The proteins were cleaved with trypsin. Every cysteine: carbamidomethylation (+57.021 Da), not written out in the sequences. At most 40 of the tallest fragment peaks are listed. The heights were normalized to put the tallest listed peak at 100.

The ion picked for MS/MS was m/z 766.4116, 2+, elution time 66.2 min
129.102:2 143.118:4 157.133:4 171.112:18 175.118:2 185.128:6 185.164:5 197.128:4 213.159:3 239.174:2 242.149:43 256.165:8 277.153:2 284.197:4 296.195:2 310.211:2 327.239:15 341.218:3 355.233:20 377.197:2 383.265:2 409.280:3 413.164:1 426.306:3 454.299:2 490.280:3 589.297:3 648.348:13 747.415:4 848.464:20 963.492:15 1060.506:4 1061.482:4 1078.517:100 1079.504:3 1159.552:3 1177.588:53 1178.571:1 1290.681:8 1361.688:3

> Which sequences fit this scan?
VAALVN(deam)DTVGTLMAR - 99%

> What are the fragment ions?
175.12 (y1) | 377.20 (y3) | 490.28 (y4) | 648.35 (y6) | 747.42 (y7) | 848.46 (y8) | 963.49 (y9) | 1078.52 (y10) | 1177.59 (y11) | 589.30 (y11^2) | 1290.68 (y12) | 171.11 (b2) | 242.15 (b3) | 355.23 (b4) | 454.30 (b5) | 1060.51 (y10-18) | 1061.48 (y10-17) | 143.12 (a2) | 327.24 (a4) | 426.31 (a5) | 157.13 (internal-AL-28) | 185.13 (internal-AL) | 185.16 (internal-LV-28) | 213.16 (internal-LV) | 256.17 (internal-AAL) | 284.20 (internal-ALV)